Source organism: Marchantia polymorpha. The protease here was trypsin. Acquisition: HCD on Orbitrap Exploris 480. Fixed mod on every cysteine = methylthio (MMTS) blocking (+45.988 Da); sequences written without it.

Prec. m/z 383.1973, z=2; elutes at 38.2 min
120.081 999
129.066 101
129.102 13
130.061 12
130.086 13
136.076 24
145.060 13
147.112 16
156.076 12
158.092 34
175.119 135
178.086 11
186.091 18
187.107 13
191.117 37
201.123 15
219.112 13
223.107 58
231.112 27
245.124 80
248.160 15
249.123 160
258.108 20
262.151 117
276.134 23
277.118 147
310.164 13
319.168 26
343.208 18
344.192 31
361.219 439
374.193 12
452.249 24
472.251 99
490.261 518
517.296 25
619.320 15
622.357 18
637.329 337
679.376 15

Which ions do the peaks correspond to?
y1 (175.119), y2 (262.151), y3 (361.219), y4 (490.261), y5 (637.329), y5^2 (319.168), b2 (129.066), b3 (276.134), y1-17 (158.092), y2-17 (245.124), y3-18 (343.208), y3-17 (344.192), y4-18 (472.251), y5-18 (619.320), y5-18^2 (310.164), prec-18^2 (374.193), VS internal (187.107), AF-28 internal (191.117), AF internal (219.112), FE-28 internal (249.123), FE internal (277.118), F immonium (120.081)

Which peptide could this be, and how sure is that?
GAFEVSR
ID confidence: 0.99

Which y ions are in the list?
y1, y2, y3, y4 and y5.

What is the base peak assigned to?
It is F immonium at m/z 120.081: the immonium ion of phenylalanine.

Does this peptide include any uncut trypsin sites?
No site was missed.